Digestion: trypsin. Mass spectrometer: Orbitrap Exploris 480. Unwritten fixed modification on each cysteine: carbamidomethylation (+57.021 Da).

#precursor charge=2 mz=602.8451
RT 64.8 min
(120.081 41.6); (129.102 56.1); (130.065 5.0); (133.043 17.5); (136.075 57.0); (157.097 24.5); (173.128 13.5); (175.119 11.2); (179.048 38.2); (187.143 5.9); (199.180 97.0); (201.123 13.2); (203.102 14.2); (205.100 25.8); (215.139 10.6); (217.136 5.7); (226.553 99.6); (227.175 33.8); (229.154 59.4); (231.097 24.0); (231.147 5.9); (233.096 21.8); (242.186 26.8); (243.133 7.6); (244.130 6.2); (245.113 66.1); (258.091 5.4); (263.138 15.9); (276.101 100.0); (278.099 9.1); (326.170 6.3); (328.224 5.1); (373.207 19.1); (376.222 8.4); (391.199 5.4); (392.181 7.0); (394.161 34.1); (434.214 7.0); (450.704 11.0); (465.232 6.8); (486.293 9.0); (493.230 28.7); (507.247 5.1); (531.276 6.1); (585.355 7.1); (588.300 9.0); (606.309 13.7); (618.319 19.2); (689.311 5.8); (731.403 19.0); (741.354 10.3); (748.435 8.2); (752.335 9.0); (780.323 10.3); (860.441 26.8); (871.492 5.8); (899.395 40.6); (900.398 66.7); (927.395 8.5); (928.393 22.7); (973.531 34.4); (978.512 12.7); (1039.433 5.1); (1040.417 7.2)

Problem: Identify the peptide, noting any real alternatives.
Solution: IITEYVLKPE
Conf.: 90%
Alternative assignments: LITEYVLKPE, 10%
The I/L forms fit the peaks equally well.

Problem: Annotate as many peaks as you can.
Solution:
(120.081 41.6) [unassigned]; (129.102 56.1) [unassigned]; (130.065 5.0) [unassigned]; (133.043 17.5) [unassigned]; (136.075 57.0) [immonium Y]; (157.097 24.5) [unassigned]; (173.128 13.5) [unassigned]; (175.119 11.2) [unassigned]; (179.048 38.2) [unassigned]; (187.143 5.9) [unassigned]; (199.180 97.0) [a2]; (201.123 13.2) [unassigned]; (203.102 14.2) [unassigned]; (205.100 25.8) [unassigned]; (215.139 10.6) [unassigned]; (217.136 5.7) [unassigned]; (226.553 99.6) [unassigned]; (227.175 33.8) [b2]; (229.154 59.4) [unassigned]; (231.097 24.0) [unassigned]; (231.147 5.9) [unassigned]; (233.096 21.8) [unassigned]; (242.186 26.8) [unassigned]; (243.133 7.6) [unassigned]; (244.130 6.2) [unassigned]; (245.113 66.1) [y2]; (258.091 5.4) [unassigned]; (263.138 15.9) [unassigned]; (276.101 100.0) [unassigned]; (278.099 9.1) [unassigned]; (326.170 6.3) [unassigned]; (328.224 5.1) [b3]; (373.207 19.1) [y3]; (376.222 8.4) [int YVL]; (391.199 5.4) [unassigned]; (392.181 7.0) [int EYV]; (394.161 34.1) [int TEY]; (434.214 7.0) [unassigned]; (450.704 11.0) [unassigned]; (465.232 6.8) [unassigned]; (486.293 9.0) [y4]; (493.230 28.7) [int TEYV]; (507.247 5.1) [int ITEY]; (531.276 6.1) [unassigned]; (585.355 7.1) [y5]; (588.300 9.0) [unassigned]; (606.309 13.7) [unassigned]; (618.319 19.2) [unassigned]; (689.311 5.8) [unassigned]; (731.403 19.0) [y6-NH3]; (741.354 10.3) [unassigned]; (748.435 8.2) [y6]; (752.335 9.0) [unassigned]; (780.323 10.3) [unassigned]; (860.441 26.8) [y7-NH3]; (871.492 5.8) [unassigned]; (899.395 40.6) [unassigned]; (900.398 66.7) [unassigned]; (927.395 8.5) [unassigned]; (928.393 22.7) [unassigned]; (973.531 34.4) [unassigned]; (978.512 12.7) [y8]; (1039.433 5.1) [unassigned]; (1040.417 7.2) [unassigned]

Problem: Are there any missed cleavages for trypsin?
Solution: No, none.

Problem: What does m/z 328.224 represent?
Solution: That peak, m/z 328.224, is b3: the first 3 residues (IIT), charge 1+.